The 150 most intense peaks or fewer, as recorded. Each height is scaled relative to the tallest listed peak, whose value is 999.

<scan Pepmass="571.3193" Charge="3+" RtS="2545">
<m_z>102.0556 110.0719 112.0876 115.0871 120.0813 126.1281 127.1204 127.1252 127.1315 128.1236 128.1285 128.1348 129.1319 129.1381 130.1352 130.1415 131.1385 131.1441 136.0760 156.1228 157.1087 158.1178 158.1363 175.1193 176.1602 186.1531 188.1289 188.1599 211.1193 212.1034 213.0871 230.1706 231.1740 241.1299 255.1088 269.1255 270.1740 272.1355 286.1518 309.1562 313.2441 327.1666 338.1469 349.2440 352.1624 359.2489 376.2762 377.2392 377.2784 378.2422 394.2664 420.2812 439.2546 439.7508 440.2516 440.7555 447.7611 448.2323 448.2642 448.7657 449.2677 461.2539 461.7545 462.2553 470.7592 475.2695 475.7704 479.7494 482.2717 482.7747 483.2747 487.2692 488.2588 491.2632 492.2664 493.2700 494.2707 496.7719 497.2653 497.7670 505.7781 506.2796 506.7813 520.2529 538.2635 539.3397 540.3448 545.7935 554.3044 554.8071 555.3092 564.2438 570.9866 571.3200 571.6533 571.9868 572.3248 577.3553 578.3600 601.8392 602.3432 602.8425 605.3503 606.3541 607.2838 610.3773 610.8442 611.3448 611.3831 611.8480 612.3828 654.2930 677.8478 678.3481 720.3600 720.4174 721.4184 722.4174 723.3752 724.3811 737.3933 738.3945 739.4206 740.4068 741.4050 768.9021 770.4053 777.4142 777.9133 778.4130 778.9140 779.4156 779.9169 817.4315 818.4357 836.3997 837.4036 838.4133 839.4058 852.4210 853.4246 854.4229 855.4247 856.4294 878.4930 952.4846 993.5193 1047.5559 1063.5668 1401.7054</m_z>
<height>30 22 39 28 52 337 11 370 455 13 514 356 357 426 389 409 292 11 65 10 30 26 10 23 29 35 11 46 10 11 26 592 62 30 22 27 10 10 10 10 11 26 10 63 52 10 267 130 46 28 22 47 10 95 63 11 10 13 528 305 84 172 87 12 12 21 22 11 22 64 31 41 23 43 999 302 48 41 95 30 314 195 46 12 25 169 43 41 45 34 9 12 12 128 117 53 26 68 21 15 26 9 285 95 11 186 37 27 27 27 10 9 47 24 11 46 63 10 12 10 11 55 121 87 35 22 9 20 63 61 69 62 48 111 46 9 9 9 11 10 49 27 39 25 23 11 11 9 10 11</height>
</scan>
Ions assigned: 102.0556 is Imm-E, 112.0876 is Imm-R-NH3, 120.0813 is Imm-F, 126.1281 is reporter ion, 127.1204 is reporter ion, 127.1252 is reporter ion, 127.1315 is reporter ion, 128.1236 is reporter ion, 128.1285 is reporter ion, 128.1348 is reporter ion, 129.1319 is reporter ion, 129.1381 is reporter ion, 130.1352 is reporter ion, 130.1415 is reporter ion, 131.1385 is reporter ion, 131.1441 is reporter ion, 136.0760 is Imm-Y, 213.0871 is PN(+0.98) internal, 230.1706 is cleaved tag, 231.1740 is cleaved tag isotope, 270.1740 is y2²⁺, 272.1355 is N(+0.98)R internal, 286.1518 is RE internal, 349.2440 is a1, 359.2489 is y1-NH3, 376.2762 is y1, 377.2392 is b1, 377.2784 is y1 isotope, 378.2422 is b1 isotope, 439.2546 is y5-H2O²⁺, 439.7508 is y5-NH3²⁺, 440.2516 is y5-NH3²⁺ isotope, 440.7555 is y5-NH3²⁺ 2nd isotope, 448.2642 is y5²⁺, 448.7657 is y5²⁺ isotope, 449.2677 is y5²⁺ 2nd isotope, 482.2717 is LPN(+0.98)R internal, 487.2692 is b6²⁺, 492.2664 is b2, 493.2700 is b2 isotope, 494.2707 is b2 2nd isotope, 496.7719 is y6-H2O²⁺, 497.2653 is y6-NH3²⁺, 497.7670 is y6-NH3²⁺ isotope, 505.7781 is y6²⁺, 506.2796 is y6²⁺ isotope, 506.7813 is y6²⁺ 2nd isotope, 520.2529 is REAY internal, 539.3397 is y2, 540.3448 is y2 isotope, 545.7935 is y7-NH3²⁺, 554.3044 is y7²⁺, 554.8071 is y7²⁺ isotope, 555.3092 is y7²⁺ 2nd isotope, 571.3200 is precursor³⁺, 571.6533 is precursor³⁺ isotope, 571.9868 is precursor³⁺ 2nd isotope, 572.3248 is precursor³⁺ 3rd isotope, 577.3553 is a3, 578.3600 is a3 isotope, 601.8392 is y8-H2O²⁺, 605.3503 is b3, 606.3541 is b3 isotope, 610.3773 is y3, 610.8442 is y8²⁺, 611.3448 is y8²⁺ isotope, 611.3831 is y3 isotope, 611.8480 is y8²⁺ 2nd isotope, 612.3828 is y3 2nd isotope, 739.4206 is y4, 817.4315 is b5, 818.4357 is b5 isotope, 878.4930 is y5-NH3, 993.5193 is y6-NH3
Putative peptide: (+229.16)-FDLPN(+0.98)REAYK(+229.16) (99%)
Modifications: a TMT 6/10/11-plex tag on the N-terminus, deamidation on N5 and a TMT 6/10/11-plex tag on K10; Formula: C73[13C]8H124N16[15N]2O22; Monoisotopic mass: 1710.9347 Da; Matched intensity: 83%; Cleavages seen: 9 of 9; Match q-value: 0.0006; Stretches of unproven order: none

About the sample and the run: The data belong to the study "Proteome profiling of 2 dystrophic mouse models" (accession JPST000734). Taxon: Mus musculus. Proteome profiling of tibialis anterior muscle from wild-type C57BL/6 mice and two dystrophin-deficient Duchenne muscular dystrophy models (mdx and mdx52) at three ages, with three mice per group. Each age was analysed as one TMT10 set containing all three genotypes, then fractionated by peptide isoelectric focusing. Sample conditions: strain: C57BL/6 background; material: tibialis anterior muscle; health: mixed: healthy and Duchenne muscular dystrophy models; time: 16 weeks of age; multiplexed genotypes: wild type, mdx, mdx52 (3 mice each); fraction: IEF fraction 43. The digesting enzyme was trypsin. The measurements used Q Exactive as the mass spectrometer and HCD for fragmentation.